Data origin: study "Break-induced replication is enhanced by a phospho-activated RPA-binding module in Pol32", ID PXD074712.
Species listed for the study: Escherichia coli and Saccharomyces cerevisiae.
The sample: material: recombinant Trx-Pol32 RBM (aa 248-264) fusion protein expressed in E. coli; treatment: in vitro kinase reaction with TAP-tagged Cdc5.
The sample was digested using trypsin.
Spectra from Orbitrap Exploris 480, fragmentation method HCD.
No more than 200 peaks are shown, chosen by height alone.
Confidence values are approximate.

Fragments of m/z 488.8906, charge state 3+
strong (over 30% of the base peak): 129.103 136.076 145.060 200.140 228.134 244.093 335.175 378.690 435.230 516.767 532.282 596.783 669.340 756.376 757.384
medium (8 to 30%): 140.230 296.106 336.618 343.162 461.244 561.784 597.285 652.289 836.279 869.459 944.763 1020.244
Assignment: SGQC[Carbamidomethyl]YISHAQTGR - near certain, 99%
PTMs: carbamidomethylation on C4 | Chemical formula: C59H93N21O21S | Calculated monoisotopic mass: 1463.6576 Da | Mass error: -5.2 ppm | Matched intensity: 64% | Bond coverage: 8 of 12 | From protein: 23S rRNA 5-hydroxycytidine C2501 synthase (rlhA, P76104) | Observed mass: 1463.650 Da | Order taken from the database: S1-G2, Q10-R13
Labelled peaks:
y7	756.376
b2	145.060
y5	532.282
y7++	378.690
y6	669.340
y6++	335.175
immonium Y	136.076
y10++	596.783
y9++	516.767
y8++	435.230
y7 isotope	757.384
y8	869.459
y11-NH3++	652.289
y10++ isotope	597.285
y4	461.244